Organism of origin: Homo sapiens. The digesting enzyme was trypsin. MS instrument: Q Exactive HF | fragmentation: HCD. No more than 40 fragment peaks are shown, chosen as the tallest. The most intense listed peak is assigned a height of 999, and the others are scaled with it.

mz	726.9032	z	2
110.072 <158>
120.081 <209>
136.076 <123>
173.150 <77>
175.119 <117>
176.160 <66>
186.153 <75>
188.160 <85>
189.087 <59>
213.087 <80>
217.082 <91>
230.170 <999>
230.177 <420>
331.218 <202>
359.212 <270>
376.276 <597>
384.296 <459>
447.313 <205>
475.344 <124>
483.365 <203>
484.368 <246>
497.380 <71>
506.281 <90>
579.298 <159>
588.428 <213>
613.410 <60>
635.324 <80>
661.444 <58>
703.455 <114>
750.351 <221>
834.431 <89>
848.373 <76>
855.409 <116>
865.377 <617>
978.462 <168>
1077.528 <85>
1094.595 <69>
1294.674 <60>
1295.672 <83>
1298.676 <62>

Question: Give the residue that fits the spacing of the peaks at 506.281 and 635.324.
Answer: The difference is 129.043, which corresponds to glutamate (E), residue mass 129.043.

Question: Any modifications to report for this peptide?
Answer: Yes, the peptide has a TMT 6/10/11-plex tag on the N-terminus and a TMT 6/10/11-plex tag on K8.

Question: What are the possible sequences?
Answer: (tmt)-EFEDDLVK(tmt)
Assignment confidence: secure, 99%

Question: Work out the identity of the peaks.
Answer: 230.170 -> tag ion | 865.377 -> b5 | 376.276 -> y1 | 359.212 -> b1 | 750.351 -> b4 | 588.428 -> y3 | 120.081 -> immonium F | 331.218 -> a1 | 978.462 -> b6 | 475.344 -> y2 | 703.455 -> y4 | 506.281 -> b2 | 1077.528 -> b7 | 635.324 -> b3 | 1094.595 -> y7

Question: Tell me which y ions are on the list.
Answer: y1, y2, y3, y4 and y7.

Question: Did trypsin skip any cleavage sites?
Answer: The peptide contains none.

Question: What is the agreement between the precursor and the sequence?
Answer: m/z (calc) = 726.9030; error = +0.3 ppm.